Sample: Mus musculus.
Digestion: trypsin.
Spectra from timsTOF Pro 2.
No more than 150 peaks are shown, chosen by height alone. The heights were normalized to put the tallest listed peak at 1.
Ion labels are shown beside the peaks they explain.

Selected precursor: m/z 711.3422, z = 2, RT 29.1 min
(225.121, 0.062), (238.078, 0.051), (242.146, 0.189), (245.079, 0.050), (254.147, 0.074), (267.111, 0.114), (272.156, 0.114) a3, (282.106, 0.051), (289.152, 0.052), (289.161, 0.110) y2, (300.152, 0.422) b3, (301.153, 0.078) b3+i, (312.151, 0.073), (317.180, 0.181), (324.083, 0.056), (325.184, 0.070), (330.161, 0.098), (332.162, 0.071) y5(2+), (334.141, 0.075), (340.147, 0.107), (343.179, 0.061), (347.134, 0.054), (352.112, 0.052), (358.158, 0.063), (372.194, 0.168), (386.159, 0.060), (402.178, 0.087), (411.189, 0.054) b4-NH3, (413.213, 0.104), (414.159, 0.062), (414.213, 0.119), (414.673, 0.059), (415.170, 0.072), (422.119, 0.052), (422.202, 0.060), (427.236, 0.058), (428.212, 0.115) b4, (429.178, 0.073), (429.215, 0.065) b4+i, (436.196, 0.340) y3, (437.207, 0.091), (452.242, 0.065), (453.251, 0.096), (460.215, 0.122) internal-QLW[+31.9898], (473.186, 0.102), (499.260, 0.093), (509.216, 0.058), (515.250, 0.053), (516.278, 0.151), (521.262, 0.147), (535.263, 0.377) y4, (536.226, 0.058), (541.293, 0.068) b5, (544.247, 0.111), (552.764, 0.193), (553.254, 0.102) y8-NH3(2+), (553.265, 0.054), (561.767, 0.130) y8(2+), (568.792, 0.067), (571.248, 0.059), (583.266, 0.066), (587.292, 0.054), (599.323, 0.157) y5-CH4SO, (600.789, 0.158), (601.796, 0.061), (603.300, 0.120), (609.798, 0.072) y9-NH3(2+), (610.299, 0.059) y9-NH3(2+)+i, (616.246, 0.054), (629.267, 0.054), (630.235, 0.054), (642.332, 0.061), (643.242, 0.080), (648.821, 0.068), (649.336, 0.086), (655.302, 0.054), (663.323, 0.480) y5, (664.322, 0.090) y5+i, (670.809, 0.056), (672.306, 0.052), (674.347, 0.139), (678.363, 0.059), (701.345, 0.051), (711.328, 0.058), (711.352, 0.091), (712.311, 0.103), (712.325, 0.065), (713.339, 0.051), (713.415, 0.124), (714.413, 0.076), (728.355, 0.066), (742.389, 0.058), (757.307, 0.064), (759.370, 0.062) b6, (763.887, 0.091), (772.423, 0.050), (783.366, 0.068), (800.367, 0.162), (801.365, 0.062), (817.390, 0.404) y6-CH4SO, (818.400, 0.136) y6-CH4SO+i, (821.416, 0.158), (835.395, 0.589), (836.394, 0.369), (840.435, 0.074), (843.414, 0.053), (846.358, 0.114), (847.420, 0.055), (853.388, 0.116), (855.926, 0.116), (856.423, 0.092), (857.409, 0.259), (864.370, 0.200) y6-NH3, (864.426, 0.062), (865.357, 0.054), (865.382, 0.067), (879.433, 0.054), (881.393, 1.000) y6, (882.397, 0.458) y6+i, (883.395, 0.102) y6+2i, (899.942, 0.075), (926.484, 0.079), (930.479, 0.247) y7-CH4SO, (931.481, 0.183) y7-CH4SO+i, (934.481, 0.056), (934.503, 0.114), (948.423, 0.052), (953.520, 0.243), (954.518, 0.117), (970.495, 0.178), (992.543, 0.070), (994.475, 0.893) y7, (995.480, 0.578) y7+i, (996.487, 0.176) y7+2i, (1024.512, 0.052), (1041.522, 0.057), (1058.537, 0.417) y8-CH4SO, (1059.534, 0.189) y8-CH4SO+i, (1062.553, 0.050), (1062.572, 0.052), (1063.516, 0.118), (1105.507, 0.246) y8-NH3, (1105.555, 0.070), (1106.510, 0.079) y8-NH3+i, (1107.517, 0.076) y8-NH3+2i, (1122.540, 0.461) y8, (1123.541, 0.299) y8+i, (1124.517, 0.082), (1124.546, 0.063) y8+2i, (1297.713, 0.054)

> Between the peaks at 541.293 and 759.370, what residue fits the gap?
The residue mass of tryptophan (W) with dioxidation is 218.069, which matches the gap of 218.077.

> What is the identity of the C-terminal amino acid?
Arginine, symbol R.

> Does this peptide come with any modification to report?
Yes: dioxidation on W6 and oxidation on M9.

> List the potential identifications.
DALQLW[+31.9898]QVM[+15.9949]NR, 90%

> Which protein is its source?
Polyunsaturated fatty acid lipoxygenase ALOX15 (Alox15, P39654), residues 464 to 474.

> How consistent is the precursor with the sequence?
The error is -5.0 ppm, given a calculated m/z of 711.3457.